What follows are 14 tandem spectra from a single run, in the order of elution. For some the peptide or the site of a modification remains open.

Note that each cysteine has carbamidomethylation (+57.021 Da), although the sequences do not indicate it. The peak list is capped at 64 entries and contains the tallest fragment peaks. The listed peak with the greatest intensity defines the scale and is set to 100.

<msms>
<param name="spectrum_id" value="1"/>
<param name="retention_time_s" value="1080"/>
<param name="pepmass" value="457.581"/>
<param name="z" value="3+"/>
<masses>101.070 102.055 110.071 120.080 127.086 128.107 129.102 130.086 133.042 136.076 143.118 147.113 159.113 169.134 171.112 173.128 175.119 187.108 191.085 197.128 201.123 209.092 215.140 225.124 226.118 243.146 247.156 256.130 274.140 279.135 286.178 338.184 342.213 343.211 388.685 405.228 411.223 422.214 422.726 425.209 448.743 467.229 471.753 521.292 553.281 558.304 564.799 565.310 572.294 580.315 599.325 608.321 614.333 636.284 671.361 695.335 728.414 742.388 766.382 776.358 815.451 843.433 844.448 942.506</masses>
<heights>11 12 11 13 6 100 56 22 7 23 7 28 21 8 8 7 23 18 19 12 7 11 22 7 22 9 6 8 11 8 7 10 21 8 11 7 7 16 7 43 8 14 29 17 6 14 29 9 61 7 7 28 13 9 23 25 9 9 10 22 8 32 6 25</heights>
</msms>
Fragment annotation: imm. Q 101.070, imm. H 110.071, a(1) 128.107, y(1)-H2O 129.102, y(1)-NH3 130.086, y(1) 147.113, a(2) 215.140, b(2)-H2O 225.124, int SSV-H2O 256.130, int SSV 274.140, int SVV 286.178, b(4)-H2O 411.223, y(7)++ 422.214, y(8)++ 471.753, y(9)++ 521.292, y(10)++ 564.799, y(11)-H2O++ 599.325, y(11)++ 608.321, y(5) 614.333, y(6) 742.388, y(7) 843.433, y(8) 942.506
Ranked matches:
  [Acetyl]-LSSVVTQHDSKK - 99%

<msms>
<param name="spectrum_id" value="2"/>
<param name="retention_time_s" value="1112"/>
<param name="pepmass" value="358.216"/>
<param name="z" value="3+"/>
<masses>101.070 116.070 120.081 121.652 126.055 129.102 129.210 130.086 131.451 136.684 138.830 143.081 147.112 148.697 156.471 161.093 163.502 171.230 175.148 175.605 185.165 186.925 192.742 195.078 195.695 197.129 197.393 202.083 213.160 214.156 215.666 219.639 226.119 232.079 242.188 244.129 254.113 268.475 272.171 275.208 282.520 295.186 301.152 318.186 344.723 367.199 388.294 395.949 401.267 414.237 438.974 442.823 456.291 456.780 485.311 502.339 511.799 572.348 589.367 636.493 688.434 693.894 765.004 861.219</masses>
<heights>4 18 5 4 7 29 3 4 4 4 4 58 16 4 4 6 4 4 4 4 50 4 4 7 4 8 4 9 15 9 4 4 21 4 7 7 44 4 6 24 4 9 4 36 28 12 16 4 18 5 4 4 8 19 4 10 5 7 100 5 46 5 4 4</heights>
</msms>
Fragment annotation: imm. Q 101.070, a(1) 116.070, y(1)-H2O 129.102, y(1)-NH3 130.086, y(1) 147.112, int LV-CO 185.165, int SN 202.083, int LV 213.160, int LK 242.188, a(2) 244.129, b(2)-H2O 254.113, y(2) 275.208, y(5)++ 295.186, int VSN 301.152, y(6)++ 344.723, b(3)-H2O 367.199, y(3) 388.294, y(7)++ 401.267, int LVSN 414.237, y(8)-H2O++ 456.291, y(8)-NH3++ 456.780, y(4)-NH3 485.311, y(4) 502.339, y(5)-NH3 572.348, y(5) 589.367, y(6) 688.434
Ranked matches:
  [Acetyl]-TQLVSNLKK - 99%

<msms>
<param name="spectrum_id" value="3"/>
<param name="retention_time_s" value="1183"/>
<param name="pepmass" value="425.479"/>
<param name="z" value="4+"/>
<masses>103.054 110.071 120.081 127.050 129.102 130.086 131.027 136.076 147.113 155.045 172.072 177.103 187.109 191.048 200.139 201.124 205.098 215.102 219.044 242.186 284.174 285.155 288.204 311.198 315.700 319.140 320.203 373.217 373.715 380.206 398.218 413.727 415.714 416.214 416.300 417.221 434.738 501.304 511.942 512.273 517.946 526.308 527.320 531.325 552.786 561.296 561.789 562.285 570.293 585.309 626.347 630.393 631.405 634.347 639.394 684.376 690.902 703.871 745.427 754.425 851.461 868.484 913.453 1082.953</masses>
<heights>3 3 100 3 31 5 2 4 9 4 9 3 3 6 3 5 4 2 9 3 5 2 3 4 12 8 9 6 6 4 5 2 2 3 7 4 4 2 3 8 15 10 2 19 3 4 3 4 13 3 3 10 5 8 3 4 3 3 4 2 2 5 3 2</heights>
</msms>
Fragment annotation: imm. H 110.071, imm. F 120.081, y(1)-H2O 129.102, y(1)-NH3 130.086, y(1) 147.113, int GN 172.072, a(2) 177.103, b(2) 205.098, int LK 242.186, y(2) 284.174, int GNL 285.155, b(3) 319.140, y(5)++ 320.203, y(3)-H2O 380.206, y(3) 398.218, b(8)++ 416.214, y(7)++ 434.738, y(14)+++ 517.946, y(4) 526.308, y(10)-H2O++ 561.296, y(10)-NH3++ 561.789, y(10)++ 570.293, y(11)++ 634.347, y(5) 639.394, y(6) 754.425
Ranked matches:
  FGNLKN[Deamidated]GVNDIKNHK - 98%

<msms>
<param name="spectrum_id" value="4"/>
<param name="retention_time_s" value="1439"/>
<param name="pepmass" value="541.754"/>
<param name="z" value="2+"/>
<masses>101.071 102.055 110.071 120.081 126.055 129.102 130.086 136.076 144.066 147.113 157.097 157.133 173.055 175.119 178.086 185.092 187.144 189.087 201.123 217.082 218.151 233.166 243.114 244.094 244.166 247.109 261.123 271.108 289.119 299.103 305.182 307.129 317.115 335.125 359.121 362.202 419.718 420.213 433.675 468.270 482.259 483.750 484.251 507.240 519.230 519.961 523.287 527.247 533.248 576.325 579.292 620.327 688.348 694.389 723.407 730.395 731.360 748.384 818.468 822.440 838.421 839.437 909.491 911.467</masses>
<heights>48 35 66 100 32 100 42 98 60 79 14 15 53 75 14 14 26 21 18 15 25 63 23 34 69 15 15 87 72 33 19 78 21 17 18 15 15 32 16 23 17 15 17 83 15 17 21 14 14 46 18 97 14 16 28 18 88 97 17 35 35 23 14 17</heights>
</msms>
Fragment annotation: imm. Q 101.071, imm. E 102.055, y(1)-H2O 129.102, y(1)-NH3 130.086, imm. Y 136.076, a(1) 144.066, y(1) 147.113, y(2)-NH3 201.123, y(2) 218.151, y(3) 305.182, a(2) 307.129, b(2)-H2O 317.115, b(2) 335.125, y(4) 420.213, y(5) 507.240, precursor-NH3++ 533.248, y(6) 620.327, y(7)-NH3 731.360, y(7) 748.384
Ranked matches:
  [Acetyl]-EYQLSDSAK - 99%

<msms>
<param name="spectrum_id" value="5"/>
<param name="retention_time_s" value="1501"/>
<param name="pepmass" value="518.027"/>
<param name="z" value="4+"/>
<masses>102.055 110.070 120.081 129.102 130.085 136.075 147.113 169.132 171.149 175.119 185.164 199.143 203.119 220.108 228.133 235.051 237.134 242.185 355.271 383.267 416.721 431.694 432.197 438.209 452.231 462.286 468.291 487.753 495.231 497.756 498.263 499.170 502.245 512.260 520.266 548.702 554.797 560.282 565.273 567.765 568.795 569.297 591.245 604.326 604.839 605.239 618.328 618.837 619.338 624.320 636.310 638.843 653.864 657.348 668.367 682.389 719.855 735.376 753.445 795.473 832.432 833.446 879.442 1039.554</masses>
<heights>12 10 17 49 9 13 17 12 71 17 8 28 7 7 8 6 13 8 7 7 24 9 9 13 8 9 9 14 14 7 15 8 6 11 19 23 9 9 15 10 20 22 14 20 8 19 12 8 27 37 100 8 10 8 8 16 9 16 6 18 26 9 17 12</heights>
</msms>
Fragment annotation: imm. E 102.055, imm. F 120.081, a(2) 171.149, y(1) 175.119, b(2) 199.143, int LN 228.133, y(7)++ 416.721, y(9)++ 502.245, y(4) 565.273, b(12)++ 619.338, y(17)+++ 624.320, y(5) 636.310, y(18)+++ 657.348, y(6) 735.376, y(7) 832.432, y(16)++ 879.442
Ranked matches:
  VVLNSRPGKN[Deamidated]GNPVAENFR - 75%
  VVLN[Deamidated]SRPGKNGNPVAENFR - 10%
  VVLNSRPGKNGN[Deamidated]PVAENFR - 10%

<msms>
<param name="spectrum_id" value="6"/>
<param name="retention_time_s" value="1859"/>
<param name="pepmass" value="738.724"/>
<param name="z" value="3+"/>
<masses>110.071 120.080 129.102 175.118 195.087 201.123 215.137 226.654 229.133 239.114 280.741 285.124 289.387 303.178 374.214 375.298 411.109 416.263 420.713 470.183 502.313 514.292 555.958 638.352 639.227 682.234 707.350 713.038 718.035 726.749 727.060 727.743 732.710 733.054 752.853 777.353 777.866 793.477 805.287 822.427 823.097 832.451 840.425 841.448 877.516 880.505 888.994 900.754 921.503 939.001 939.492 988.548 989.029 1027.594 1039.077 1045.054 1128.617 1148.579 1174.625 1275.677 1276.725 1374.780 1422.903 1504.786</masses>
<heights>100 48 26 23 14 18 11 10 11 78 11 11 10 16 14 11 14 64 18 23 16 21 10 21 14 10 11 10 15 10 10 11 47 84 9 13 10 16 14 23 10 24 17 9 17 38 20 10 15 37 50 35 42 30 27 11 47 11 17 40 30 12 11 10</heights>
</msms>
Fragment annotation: imm. H 110.071, imm. F 120.080, y(1) 175.118, int TV 201.123, b(2) 239.114, y(2) 303.178, y(3) 374.214, b(8)++ 420.713, y(4) 502.313, y(8)++ 514.292, y(10)++ 638.352, precursor-H2O+++ 732.710, precursor-NH3+++ 733.054, y(6) 793.477, b(8) 840.425, y(7) 880.505, y(16)++ 939.001, b(9) 939.492, y(17)++ 988.548, y(18)++ 1039.077, y(9) 1128.617, y(10) 1275.677, y(11) 1374.780
Ranked matches:
  HTVTLSNSVFTFSYKKAQR - 99%

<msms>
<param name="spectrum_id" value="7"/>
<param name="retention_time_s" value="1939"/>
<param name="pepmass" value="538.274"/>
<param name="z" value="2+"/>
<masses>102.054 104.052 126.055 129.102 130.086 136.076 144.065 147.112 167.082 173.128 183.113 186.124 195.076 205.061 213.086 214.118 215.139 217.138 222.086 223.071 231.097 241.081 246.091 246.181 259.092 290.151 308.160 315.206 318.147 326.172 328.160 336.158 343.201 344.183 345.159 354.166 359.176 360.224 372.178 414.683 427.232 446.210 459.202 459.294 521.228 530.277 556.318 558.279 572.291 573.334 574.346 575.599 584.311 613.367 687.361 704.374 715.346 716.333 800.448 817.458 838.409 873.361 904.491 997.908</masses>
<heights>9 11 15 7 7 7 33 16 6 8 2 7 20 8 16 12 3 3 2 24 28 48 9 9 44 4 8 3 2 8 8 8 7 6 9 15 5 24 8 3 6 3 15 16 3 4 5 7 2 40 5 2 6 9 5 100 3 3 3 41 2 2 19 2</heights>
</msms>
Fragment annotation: imm. E 102.054, imm. M 104.052, y(1)-H2O 129.102, y(1)-NH3 130.086, a(1) 144.065, y(1) 147.112, int NV-CO 186.124, int NV 214.118, a(2) 231.097, b(2)-H2O 241.081, int MN 246.091, y(2) 246.181, b(2) 259.092, int NVN 328.160, y(3)-NH3 343.201, a(3) 344.183, int MNV 345.159, b(3)-H2O 354.166, int IMN 359.176, y(3) 360.224, b(3) 372.178, int NVNV 427.232, int SIMN 446.210, int MNVN 459.202, y(4) 459.294, y(5) 573.334, y(6) 704.374, b(6) 716.333, y(7) 817.458, y(8) 904.491
Ranked matches:
  [Acetyl]-ESIMNVNVK - 99%

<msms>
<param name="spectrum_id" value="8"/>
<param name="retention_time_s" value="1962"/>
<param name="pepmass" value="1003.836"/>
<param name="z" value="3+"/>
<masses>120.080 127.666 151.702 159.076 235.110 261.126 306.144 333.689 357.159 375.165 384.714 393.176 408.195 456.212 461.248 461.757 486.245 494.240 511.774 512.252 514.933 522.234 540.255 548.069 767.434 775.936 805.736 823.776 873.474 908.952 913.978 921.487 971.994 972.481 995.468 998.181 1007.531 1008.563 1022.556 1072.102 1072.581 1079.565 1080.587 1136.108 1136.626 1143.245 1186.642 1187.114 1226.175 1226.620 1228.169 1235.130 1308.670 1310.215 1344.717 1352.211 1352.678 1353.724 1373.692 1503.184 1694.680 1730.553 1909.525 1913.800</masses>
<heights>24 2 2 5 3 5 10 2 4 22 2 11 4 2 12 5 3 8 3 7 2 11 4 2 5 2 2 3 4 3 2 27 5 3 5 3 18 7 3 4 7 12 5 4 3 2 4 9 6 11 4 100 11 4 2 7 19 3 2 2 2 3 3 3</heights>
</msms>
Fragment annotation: imm. F 120.080, b(2) 159.076, y(4)-NH3++ 235.110, b(3) 306.144, b(4)-H2O 375.165, b(4) 393.176, int PTQE 456.212, y(9)++ 461.248, y(4) 486.245, y(10)++ 511.774, a(5) 512.252, b(5)-H2O 522.234, b(5) 540.255, b(16)++ 908.952, y(9) 921.487, y(19)++ 1007.531, y(10) 1022.556, y(11) 1079.565, y(23)-NH3++ 1226.620, y(23)++ 1235.130, y(24)++ 1308.670
Ranked matches:
  TGFSFPTQEPRPQTQNLGTPGPALSHSR isolated at M+1 - 90%

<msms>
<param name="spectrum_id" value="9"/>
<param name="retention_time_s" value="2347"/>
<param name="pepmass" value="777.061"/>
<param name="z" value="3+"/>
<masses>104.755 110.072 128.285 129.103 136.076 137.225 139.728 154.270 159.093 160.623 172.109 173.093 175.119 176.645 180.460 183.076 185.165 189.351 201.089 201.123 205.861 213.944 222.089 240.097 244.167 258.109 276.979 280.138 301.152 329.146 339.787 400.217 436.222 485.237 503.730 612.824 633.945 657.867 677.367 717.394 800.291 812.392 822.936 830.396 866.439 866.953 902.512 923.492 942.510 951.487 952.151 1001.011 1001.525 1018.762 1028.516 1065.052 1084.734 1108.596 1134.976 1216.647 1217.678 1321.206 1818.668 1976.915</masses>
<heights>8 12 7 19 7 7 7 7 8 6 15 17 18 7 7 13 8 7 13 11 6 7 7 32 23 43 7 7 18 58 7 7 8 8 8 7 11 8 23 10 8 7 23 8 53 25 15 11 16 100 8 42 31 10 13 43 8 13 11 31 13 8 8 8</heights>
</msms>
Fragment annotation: imm. H 110.072, imm. Y 136.076, a(2) 173.093, y(1) 175.119, b(2)-H2O 183.076, b(2) 201.089, int LS 201.123, b(3)-H2O 240.097, b(3) 258.109, a(4) 301.152, b(4) 329.146, b(6) 485.237, y(11)++ 677.367, b(9)-H2O 830.396, y(15)++ 866.439, y(17)++ 951.487, y(18)++ 1001.011, b(20)++ 1028.516, y(20)++ 1065.052, y(10) 1216.647
Ranked matches:
  [Acetyl]-ASGAVGLSYGAHSNLCINQLVR - 90%

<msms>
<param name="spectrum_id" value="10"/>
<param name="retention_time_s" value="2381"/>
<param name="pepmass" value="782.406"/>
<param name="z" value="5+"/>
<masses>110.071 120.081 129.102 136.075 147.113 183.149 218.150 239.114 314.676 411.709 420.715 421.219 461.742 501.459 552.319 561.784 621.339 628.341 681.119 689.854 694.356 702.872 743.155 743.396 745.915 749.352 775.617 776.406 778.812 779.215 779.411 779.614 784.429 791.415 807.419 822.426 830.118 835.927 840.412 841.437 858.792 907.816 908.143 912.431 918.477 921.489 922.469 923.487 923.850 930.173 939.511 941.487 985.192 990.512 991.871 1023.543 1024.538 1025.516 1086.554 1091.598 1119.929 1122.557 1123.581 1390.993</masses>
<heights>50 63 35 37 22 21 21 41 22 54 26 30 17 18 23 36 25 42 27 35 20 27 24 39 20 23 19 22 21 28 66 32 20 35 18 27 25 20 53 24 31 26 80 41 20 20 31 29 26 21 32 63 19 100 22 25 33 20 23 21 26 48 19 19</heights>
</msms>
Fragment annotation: imm. H 110.071, imm. F 120.081, y(1)-H2O 129.102, imm. Y 136.075, y(1) 147.113, y(2) 218.150, b(2) 239.114, b(8)-H2O++ 411.709, b(8)++ 420.715, b(4)-H2O 421.219, b(9)-NH3++ 461.742, b(5) 552.319, y(9)++ 561.784, b(6)-H2O 621.339, y(6) 749.352, precursor-H2O^5 778.812, b(8)-H2O 822.426, b(8) 840.412, y(21)+++ 858.792, y(22)+++ 907.816, y(22)+++ 13C 908.143, b(9)-H2O 921.489, b(9)-NH3 922.469, y(23)+++ 941.487, y(24)+++ 990.512, y(25)+++ 1023.543, y(17)-H2O++ 1025.516, b(10) 1086.554, y(9) 1122.557
Ranked matches:
  HTVTLSNSVFTFSYKKAQRDLAYKPLYSWEEAK - 90%

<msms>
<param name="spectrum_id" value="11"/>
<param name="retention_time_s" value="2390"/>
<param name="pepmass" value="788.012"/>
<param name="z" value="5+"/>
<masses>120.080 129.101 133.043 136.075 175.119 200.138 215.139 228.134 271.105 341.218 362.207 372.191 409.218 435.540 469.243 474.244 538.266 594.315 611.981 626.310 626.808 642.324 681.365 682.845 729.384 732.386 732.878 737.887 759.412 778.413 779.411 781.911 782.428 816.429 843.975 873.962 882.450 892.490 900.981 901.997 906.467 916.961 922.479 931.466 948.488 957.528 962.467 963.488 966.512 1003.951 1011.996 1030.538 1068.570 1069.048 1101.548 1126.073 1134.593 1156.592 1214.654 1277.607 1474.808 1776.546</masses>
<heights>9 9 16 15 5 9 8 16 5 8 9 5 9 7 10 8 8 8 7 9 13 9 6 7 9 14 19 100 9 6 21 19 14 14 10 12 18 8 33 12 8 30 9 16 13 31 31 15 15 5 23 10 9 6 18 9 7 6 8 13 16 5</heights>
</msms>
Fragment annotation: imm. C(cam) 133.043, imm. Y 136.075, y(1) 175.119, int IN-CO 200.138, int IN 228.134, int INL 341.218, int KNE 372.191, y(3) 409.218, int PDKQ 469.243, y(4) 538.266, b(12)++ 626.310, b(12)++ 13C 626.808, b(13)++ 682.845, y(12)-NH3++ 729.384, b(14)++ 732.386, y(12)++ 737.887, y(13)-H2O++ 778.413, y(6) 779.411, b(15)++ 781.911, b(16)-H2O++ 816.429, y(14)++ 843.975, b(17)++ 882.450, y(15)++ 900.981, y(16)++ 957.528, b(18)++ 962.467, b(19)++ 1011.996, y(9) 1134.593
Ranked matches:
  LGEAGIKNESHDIVVSNCVINLVPDKQQVLQEAYR - 90%

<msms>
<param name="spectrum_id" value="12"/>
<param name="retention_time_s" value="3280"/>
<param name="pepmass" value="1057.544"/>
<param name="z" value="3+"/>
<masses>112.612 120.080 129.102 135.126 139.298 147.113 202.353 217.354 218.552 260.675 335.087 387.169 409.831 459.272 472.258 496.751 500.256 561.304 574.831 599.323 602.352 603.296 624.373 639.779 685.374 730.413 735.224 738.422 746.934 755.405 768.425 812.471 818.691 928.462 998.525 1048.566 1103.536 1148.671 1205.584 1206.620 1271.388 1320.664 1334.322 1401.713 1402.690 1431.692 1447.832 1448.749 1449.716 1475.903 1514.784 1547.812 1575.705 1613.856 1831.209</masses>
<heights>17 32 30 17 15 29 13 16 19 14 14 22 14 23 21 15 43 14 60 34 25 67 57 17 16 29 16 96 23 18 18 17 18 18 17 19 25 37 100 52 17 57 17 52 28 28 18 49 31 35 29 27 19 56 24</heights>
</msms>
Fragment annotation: imm. F 120.080, y(1)-H2O 129.102, y(1) 147.113, b(9)++ 574.831, y(6) 602.352, y(11)++ 603.296, b(10)++ 624.373, y(7) 730.413, b(12)++ 738.422, b(18)-NH3++ 1103.536, b(9) 1148.671, y(11) 1205.584
Ranked matches:
  KLWHQLTLQVLDFVQ[Deamidated]DPCFAQGDGLIK - 55%
  KLWHQLTLQVLDFVQDPCFAQGDGLIK isolated at M+1 - 30%

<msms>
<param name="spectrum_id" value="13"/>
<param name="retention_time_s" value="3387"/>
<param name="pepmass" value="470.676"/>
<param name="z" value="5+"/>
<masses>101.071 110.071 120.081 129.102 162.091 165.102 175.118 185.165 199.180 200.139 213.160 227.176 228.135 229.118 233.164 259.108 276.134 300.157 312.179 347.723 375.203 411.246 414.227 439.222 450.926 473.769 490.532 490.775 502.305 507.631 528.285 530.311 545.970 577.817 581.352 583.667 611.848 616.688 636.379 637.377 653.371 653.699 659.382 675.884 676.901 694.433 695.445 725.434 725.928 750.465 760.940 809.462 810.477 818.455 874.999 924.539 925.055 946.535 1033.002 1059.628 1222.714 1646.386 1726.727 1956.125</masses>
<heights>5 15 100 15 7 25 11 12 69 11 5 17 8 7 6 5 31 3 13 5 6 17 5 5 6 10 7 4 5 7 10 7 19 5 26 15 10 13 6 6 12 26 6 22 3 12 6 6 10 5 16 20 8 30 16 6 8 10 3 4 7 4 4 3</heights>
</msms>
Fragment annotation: imm. Q 101.071, imm. H 110.071, imm. F 120.081, y(1) 175.118, int VL-CO 185.165, a(2) 199.180, int QV-CO 200.139, int VL 213.160, b(2) 227.176, int QV 228.135, int LD 229.118, int FQ 276.134, int LDA 300.157, y(2) 312.179, y(6)++ 347.723, int FQV 375.203, y(3) 411.246, y(11)+++ 450.926, y(8)++ 473.769, b(4) 502.305, y(13)+++ 507.631, y(9)++ 530.311, y(14)+++ 545.970, y(5) 581.352, y(15)+++ 583.667, y(10)++ 611.848, y(16)+++ 616.688, y(17)+++ 659.382, y(11)++ 675.884, y(6) 694.433, y(12)++ 725.434, y(13)++ 760.940, y(7) 809.462, y(14)++ 818.455, y(15)++ 874.999, y(16)++ 924.539, y(8) 946.535
Ranked matches:
  LIFQVLDAVKYLHDLGIVHR - 99%

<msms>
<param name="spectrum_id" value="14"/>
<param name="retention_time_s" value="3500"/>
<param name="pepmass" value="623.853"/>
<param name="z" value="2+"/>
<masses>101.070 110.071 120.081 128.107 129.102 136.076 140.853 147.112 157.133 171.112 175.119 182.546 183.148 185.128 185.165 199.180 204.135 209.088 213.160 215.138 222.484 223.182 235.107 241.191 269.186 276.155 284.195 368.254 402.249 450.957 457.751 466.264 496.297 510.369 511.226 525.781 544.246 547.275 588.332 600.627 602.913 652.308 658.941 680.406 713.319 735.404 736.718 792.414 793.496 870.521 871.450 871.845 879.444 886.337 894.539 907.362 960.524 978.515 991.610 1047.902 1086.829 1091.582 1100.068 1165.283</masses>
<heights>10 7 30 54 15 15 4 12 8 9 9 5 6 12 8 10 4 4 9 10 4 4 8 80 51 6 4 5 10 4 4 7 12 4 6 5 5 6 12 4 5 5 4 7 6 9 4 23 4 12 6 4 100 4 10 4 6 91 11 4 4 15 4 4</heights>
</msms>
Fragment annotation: imm. F 120.081, a(1) 128.107, int VA 171.112, y(1) 175.119, int LV-CO 185.165, int LV 213.160, a(2) 241.191, b(2) 269.186, b(3) 368.254, y(4) 402.249, y(5) 588.332, y(7) 792.414, y(8) 879.444, y(9) 978.515
Ranked matches:
  [Acetyl]-LLVSGFWGVAR - 99%

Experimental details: Sampled organism(s): Homo sapiens. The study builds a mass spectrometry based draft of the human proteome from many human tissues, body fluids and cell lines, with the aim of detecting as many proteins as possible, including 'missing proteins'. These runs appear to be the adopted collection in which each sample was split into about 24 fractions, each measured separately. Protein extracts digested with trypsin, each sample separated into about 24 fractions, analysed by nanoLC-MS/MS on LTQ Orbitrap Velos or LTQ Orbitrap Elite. Digestion: trypsin. Tandem mass spectra were obtained by HCD.